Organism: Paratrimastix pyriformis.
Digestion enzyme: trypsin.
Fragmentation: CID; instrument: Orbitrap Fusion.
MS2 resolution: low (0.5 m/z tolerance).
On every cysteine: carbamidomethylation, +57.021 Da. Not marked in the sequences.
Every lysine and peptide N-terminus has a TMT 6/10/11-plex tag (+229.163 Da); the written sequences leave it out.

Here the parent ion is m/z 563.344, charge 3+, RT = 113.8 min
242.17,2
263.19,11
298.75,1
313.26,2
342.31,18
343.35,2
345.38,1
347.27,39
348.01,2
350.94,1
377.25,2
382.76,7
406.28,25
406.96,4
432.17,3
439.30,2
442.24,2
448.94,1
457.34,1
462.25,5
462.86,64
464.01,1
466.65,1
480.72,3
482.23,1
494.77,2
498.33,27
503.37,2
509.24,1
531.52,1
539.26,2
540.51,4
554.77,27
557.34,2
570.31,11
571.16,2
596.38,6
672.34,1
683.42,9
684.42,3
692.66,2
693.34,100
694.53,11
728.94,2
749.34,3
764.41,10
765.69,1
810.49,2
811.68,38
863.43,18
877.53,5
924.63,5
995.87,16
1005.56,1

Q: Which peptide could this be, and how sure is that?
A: LNLLQLAPGGHLGR - 0.99

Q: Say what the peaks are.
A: 693.34 y7, 462.86 b6++, 347.27 y7++, 811.68 b5, 498.33 b7++, 406.28 b5++, 342.31 b4++, 995.87 b7, 570.31 b3, 694.53 y7 isotope, 764.41 y8, 683.42 b4, 382.76 y8++, 596.38 y6, 877.53 y9, 924.63 b6, 684.42 b4 isotope, 539.26 y5, 728.94 b12++, 571.16 b3 isotope

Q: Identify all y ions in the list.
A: y5, y6, y7, y8 and y9.

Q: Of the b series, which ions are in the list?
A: b3, b4, b5, b6, b7 and b12.